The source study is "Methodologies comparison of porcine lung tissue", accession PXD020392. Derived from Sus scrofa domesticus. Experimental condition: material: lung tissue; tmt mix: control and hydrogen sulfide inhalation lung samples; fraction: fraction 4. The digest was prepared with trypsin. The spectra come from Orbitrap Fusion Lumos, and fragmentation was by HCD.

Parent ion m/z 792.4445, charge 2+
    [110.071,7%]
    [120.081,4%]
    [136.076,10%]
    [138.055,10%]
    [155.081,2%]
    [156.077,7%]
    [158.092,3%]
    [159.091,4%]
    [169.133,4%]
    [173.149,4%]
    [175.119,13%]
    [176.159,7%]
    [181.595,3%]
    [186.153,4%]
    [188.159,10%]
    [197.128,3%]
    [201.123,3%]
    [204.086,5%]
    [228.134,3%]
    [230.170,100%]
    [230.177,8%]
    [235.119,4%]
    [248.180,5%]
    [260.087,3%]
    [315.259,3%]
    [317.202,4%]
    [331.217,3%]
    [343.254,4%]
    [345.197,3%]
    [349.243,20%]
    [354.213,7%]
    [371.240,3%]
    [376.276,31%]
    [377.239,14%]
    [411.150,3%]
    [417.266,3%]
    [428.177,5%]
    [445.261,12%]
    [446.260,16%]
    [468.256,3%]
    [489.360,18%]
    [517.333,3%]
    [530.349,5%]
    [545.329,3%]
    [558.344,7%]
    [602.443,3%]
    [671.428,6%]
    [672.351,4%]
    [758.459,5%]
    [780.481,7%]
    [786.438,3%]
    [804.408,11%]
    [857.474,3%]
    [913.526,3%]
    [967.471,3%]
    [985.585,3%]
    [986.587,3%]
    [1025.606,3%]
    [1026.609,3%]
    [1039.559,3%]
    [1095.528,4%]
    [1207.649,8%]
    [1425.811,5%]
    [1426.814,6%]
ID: [TMT6plex]-FS[Dehydrated]VSGDYQLK[TMT6plex] [90%]
Mods: a TMT 6/10/11-plex tag on the N-terminus, dehydration on S2 and a TMT 6/10/11-plex tag on K10
Molecular formula: C68[13C]8H116N14[15N]2O20
Error: -1.0 ppm
Intensity explained: 54%
Cleavages seen: 7 of 9
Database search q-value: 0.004
Measured neutral mass: 1582.874 Da
Residues the ladder does not order: S4-D6
Peak labels:
- immonium F, 120.08
- immonium Y, 136.08
- whole tag, 230.17
- int(SGD), 260.09
- a1, 349.24
- y1, 376.28
- b1, 377.24
- b2, 446.26
- y6-17^2, 468.26
- y2, 489.36
- a3, 517.33
- b3, 545.33
- y4, 780.48
- b6, 804.41
- b7, 967.47
- y7, 1039.56
- b8, 1095.53
- y9, 1207.65